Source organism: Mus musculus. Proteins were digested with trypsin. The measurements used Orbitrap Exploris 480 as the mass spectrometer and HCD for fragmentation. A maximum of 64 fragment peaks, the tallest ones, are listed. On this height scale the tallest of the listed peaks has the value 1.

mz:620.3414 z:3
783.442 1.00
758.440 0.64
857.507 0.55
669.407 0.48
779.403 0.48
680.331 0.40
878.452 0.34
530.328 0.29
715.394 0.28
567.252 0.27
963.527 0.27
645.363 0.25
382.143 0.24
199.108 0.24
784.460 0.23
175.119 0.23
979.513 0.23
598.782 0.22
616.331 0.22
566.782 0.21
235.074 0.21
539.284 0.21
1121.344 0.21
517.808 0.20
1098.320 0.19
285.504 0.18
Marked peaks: 567.252 (y5); 680.331 (y6 +L); 779.403 (y7 +V); 878.452 (y8 +V); 979.513 (y9 +T); 669.407 (b6); 783.442 (b7 +N); 616.331 (y6-CH4SO); 963.527 (b9-H2O); 199.108 (int. PT)
Assignment: IRVNSVNPTVVLTDM[Oxidation]GK
Confidence: 0.90
Also possible: none
Formula: C79H139N23O26S
Monoisotopic mass: 1857.9982 Da
Matched intensity: 47%
Backbone bonds with an ion: 7 of 16
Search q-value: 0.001
Observed mass: 1858.002 Da